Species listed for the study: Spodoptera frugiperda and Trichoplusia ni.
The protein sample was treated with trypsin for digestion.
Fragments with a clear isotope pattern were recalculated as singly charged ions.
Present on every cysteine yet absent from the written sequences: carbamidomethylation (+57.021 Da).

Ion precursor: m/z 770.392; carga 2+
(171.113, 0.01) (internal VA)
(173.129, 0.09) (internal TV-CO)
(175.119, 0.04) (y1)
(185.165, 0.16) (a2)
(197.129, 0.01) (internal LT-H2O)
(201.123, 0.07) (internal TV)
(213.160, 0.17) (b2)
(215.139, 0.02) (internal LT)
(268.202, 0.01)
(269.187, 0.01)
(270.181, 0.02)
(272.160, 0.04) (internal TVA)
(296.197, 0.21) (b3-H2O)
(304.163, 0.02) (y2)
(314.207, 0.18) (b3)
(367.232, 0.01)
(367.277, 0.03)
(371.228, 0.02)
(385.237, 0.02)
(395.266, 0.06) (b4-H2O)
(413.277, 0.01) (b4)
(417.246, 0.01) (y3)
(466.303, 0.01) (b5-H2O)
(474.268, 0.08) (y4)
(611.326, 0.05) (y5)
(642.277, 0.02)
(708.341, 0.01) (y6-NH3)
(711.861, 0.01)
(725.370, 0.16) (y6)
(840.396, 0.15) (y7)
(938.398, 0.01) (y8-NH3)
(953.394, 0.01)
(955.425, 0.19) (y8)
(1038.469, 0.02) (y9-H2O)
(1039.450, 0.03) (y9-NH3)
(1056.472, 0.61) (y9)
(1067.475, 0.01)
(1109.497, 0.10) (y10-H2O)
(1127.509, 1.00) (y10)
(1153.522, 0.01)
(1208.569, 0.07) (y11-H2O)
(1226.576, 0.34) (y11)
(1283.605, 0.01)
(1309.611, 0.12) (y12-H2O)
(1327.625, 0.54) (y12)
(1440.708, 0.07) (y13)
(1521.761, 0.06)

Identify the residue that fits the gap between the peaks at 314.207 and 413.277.
The separation is 99.070, consistent with valine (V) at residue mass 99.068.

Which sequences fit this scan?
VLTVATDDNHGLER [secure]

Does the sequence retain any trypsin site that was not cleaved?
No missed cleavages.